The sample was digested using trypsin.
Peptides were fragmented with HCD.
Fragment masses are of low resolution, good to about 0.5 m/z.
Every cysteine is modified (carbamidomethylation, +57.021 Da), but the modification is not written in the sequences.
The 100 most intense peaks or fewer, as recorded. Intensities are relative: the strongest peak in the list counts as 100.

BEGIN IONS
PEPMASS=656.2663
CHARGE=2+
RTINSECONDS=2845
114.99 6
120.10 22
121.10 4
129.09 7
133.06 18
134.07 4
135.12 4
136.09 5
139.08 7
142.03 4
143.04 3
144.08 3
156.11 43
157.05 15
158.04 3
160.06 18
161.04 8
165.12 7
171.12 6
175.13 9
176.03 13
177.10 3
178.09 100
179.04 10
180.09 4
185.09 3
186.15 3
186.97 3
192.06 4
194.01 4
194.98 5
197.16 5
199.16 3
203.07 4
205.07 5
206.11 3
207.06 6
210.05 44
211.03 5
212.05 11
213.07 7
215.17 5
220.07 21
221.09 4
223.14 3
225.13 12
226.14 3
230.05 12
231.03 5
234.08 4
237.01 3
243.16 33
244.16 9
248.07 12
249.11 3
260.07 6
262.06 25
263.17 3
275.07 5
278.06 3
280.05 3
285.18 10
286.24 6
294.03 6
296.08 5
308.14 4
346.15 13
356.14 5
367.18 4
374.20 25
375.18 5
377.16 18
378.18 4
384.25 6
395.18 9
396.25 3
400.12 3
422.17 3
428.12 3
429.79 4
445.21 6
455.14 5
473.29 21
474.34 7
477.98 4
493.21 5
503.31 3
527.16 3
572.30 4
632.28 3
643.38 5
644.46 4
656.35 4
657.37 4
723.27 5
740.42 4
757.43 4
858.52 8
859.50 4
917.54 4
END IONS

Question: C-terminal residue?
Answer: That is histidine (H).

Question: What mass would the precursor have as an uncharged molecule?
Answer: Take the m/z, subtract 1.00728, multiply what remains by 2, and you get 1310.518 Da.

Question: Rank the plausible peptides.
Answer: CSFCNAVVMSH (confidence 99%)

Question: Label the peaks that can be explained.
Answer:
- 156.11: y1
- 243.16: y2
- 374.20: y3
- 120.10: immonium F
- 220.07: a2
- 473.29: y4
- 133.06: a1
- 377.16: b3-H2O
- 248.07: b2
- 225.13: y2-H2O
- 230.05: b2-H2O
- 395.18: b3
- 474.34: y4 iso1
- 356.14: y3-H2O
- 643.38: y6
- 723.27: b6-NH3
- 375.18: y3 iso1
- 378.18: b3-H2O iso1
- 572.30: y5
- 757.43: y7
- 367.18: a3
- 396.25: b3 iso1

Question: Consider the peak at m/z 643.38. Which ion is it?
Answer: What appears at m/z 643.38 is y6, namely the last 6 residues (AVVMSH), charge 1+.

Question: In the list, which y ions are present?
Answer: y1, y2, y3, y4, y5, y6 and y7.

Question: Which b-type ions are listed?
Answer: b2 and b3.

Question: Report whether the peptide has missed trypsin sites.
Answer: Zero.